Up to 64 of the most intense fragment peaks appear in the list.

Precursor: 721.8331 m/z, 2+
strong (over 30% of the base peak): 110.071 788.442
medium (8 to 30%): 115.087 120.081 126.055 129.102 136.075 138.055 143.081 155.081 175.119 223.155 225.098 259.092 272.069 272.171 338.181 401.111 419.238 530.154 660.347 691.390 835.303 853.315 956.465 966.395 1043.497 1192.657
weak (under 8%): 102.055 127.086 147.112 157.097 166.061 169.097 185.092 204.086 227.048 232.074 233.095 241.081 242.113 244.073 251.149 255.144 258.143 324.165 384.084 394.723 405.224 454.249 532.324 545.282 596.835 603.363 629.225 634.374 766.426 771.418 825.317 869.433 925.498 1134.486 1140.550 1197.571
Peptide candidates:
1. AACGPSSCYALFPR 0.99
Molecular formula: C63H95N17O18S2 | Monoisotopic mass: 1441.6482 Da | Intensity explained: 21% | Neutral mass: 1441.652 Da
Labelled peaks: y1 +R = 175.12, y2 +P = 272.17, y3 +F = 419.24, y4 +L = 532.32, y5 +A = 603.36, y6 +Y = 766.43, y7 +C = 869.43, y8 +S = 956.47, y9 +S = 1043.50, y10 +P = 1140.55, y11 +G = 1197.57, b2 +AA = 143.08, y2-17 = 255.14, a2 = 115.09, internal-ACG = 232.07, internal-GPS = 242.11, immonium F = 120.08, immonium Y = 136.08

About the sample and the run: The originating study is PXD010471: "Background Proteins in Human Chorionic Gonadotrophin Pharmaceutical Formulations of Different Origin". The sample originates from Homo sapiens. Digestion protease: trypsin. Instrument: Q Exactive, HCD.